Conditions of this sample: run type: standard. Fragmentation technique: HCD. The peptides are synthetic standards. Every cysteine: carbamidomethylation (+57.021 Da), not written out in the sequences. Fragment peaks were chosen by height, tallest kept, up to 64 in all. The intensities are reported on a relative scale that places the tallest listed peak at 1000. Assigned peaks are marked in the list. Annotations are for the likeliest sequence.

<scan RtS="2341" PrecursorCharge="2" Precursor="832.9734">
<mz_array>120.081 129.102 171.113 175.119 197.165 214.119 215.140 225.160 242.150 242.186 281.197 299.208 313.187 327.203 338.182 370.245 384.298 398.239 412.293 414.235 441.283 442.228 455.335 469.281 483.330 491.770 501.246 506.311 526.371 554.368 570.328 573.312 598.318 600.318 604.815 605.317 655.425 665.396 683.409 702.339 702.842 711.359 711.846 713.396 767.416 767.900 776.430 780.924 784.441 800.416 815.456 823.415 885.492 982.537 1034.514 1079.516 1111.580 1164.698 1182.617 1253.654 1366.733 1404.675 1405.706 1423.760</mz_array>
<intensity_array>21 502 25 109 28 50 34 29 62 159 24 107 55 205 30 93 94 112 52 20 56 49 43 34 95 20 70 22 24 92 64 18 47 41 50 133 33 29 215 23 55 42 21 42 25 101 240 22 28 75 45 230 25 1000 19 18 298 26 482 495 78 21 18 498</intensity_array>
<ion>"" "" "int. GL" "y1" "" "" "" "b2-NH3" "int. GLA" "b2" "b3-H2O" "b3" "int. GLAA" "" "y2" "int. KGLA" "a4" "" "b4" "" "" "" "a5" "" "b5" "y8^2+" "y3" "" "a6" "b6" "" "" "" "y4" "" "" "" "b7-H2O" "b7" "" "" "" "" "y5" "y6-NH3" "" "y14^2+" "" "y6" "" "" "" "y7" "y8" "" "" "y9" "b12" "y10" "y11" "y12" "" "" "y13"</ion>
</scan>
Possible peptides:
1) LKGLAAEPTALVYYR [99%]
Chemical formula: C78H125N19O21
Mass error: +1.5 ppm
Share of listed intensity explained: 68%
Cleavages seen: 14 of 14
Observed mass: 1663.932 Da
Stretches of unproven order: none